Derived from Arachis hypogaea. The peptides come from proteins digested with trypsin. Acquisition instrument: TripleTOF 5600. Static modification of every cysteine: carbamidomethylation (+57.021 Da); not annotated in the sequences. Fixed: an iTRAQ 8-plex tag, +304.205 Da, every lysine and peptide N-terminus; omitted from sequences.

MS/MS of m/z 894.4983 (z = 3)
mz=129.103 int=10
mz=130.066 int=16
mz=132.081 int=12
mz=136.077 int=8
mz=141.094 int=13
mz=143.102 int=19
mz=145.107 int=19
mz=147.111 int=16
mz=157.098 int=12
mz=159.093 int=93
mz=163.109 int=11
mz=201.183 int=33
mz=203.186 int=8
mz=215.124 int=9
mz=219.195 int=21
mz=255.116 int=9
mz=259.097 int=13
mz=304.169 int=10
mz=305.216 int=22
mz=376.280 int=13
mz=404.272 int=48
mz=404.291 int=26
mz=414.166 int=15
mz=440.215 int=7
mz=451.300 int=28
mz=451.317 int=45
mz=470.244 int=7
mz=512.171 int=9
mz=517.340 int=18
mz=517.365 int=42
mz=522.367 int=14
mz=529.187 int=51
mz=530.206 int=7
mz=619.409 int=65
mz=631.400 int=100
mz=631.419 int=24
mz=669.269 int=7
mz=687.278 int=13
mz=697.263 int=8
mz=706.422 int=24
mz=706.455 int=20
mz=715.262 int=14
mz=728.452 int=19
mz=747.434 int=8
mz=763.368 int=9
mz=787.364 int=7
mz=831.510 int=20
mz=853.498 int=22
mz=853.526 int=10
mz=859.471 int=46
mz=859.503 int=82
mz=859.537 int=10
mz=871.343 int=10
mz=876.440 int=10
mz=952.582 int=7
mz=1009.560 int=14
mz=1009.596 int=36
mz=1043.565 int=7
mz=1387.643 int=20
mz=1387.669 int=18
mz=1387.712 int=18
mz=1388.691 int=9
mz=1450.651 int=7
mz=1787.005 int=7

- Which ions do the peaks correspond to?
  451.317 (y1 +K) | 619.409 (y3 +PA) | 853.498 (y5 +FS) | 952.582 (y6 +V) | 1009.596 (y7 +G) | 517.365 (b2 +VL) | 631.400 (b3 +N) | 728.452 (b4 +P) | 859.503 (b5 +M) | 1387.669 (b10) | 376.280 (a1) | 831.510 (a5) | 529.187 (internal-PSNDD) | 715.262 (internal-PSNDDW) | 159.093 (immonium W)

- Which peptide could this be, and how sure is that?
  * VLNPMPSNDDWVGVFSPAK, probability 0.99

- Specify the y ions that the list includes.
  y1, y3, y5, y6 and y7.